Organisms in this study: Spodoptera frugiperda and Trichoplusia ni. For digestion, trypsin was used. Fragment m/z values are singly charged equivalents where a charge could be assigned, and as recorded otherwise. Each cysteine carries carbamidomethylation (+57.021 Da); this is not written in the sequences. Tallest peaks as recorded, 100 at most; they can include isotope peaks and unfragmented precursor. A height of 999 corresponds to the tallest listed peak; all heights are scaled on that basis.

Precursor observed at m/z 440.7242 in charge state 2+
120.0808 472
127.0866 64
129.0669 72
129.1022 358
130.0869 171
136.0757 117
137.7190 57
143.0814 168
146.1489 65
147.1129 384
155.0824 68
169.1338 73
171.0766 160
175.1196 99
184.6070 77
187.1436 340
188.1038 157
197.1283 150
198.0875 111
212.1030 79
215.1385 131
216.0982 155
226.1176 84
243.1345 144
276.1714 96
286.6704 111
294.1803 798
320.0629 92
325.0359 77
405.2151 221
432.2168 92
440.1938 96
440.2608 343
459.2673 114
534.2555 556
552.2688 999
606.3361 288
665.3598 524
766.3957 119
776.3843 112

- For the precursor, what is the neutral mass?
  It is 879.434 Da, since (m/z − 1.00728) × 2 gives that value.

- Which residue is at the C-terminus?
  The residue is lysine (K).

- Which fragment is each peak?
  552.2688 y4
294.1803 y2
534.2555 y4-H2O
665.3598 y5
120.0808 immonium F
147.1129 y1
129.1022 y1-H2O
187.1436 internal-TI-CO
405.2151 y3-H2O
130.0869 y1-NH3
188.1038 a2
216.0982 b2
197.1283 internal-TI-H2O
243.1345 internal-IE
215.1385 internal-TI
766.3957 y6
198.0875 b2-H2O
276.1714 y2-H2O
432.2168 p-NH3++

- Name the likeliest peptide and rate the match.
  {"NTIEEFK": "95%"}

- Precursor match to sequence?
  Calculation gives m/z 440.7242, hence an error of +0.1 ppm.

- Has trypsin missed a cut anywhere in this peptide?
  It has none.

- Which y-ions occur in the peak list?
  y1, y2, y4, y5 and y6.

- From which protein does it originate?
  Ubiquitin-like modifier-activating enzyme ATG7 (SFRICE_010566, A0A2H1WH22, Spodoptera frugiperda), residues 87 to 93; the same sequence is also encoded elsewhere (other genes: 2).